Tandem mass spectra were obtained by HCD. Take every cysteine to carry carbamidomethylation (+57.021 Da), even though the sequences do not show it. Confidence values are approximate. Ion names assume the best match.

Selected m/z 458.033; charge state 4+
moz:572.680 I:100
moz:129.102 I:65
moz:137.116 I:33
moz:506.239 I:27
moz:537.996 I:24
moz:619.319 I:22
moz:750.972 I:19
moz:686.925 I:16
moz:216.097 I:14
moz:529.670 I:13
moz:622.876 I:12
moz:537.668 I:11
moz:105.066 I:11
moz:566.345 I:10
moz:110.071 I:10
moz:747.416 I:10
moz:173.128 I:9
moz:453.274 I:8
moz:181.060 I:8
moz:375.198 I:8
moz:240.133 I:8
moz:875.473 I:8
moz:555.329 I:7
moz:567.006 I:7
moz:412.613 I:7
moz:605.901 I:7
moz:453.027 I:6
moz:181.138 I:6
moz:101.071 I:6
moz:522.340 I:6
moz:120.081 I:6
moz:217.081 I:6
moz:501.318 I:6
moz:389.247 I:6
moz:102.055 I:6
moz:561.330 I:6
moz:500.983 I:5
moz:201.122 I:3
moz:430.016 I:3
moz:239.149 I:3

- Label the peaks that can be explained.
  y3+ +ARE = 375.198 | y4+ +M = 506.239 | y5+ +L = 619.319 | y6+ +K = 747.416 | y7+ +Q = 875.473 | y10++ +LKK = 622.876 | y11++ +K = 686.925 | y12++ +K = 750.972 | y12+++ = 500.983 | y14+++ +SQ = 572.680 | b2+ +IS = 201.122 | b10++ = 605.901 | a2+ = 173.128 | SQ internal = 216.097 | immonium Q = 101.071 | immonium E = 102.055 | y12+++ isotope = 501.318

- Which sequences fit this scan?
  ISQKKLKKQKLMARE
Confidence: 99%
Also possible: none in contention

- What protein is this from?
  Large ribosomal subunit protein uL22 (RPL17, P18621), residues 170 to 184.

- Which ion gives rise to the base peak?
  The ion y14+++ accounts for m/z 572.680: the last 14 residues (SQKKLKKQKLMARE), charge 3+.

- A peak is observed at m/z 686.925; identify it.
  Ion y11++ is the peak at m/z 686.925: the last 11 residues (KLKKQKLMARE), charge 2+.